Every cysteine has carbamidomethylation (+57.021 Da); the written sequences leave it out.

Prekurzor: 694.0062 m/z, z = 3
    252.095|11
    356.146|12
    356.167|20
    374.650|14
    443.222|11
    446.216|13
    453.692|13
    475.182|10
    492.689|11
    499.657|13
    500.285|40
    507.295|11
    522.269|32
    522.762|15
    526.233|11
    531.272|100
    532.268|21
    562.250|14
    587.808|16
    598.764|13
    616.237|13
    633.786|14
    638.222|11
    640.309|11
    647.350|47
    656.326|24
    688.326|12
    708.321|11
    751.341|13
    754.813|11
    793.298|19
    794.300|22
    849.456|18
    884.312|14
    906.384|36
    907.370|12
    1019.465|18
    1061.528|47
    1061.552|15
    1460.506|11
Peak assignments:
m/z 500.285: y_4
m/z 522.269: y_9-H2O^2
m/z 522.762: y_9-NH3^2
m/z 531.272: y_9^2
m/z 562.250: internal PDTTF
m/z 587.808: y_10^2
m/z 647.350: y_5
m/z 688.326: parent-NH3^3
m/z 793.298: b_7
m/z 849.456: y_7
m/z 906.384: b_8
m/z 1019.465: b_9
m/z 1061.528: y_9
Possible sequences:
1. GTCQCSVILPDTTFPVER, probability 0.90
PTMs: only the fixed ones
Chemical formula: C88H142N24O30S2
Precursor error: +9.7 ppm
Bond coverage: 6 of 17
Measured neutral mass: 2078.997 Da
Order not shown by the fragments: G1-V7, P10-D11, P15-R18

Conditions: Species listed for the study: Homo sapiens and Sus scrofa domesticus. Cleaved with trypsin. The spectra were recorded on Bruker Daltonics timsTOF series.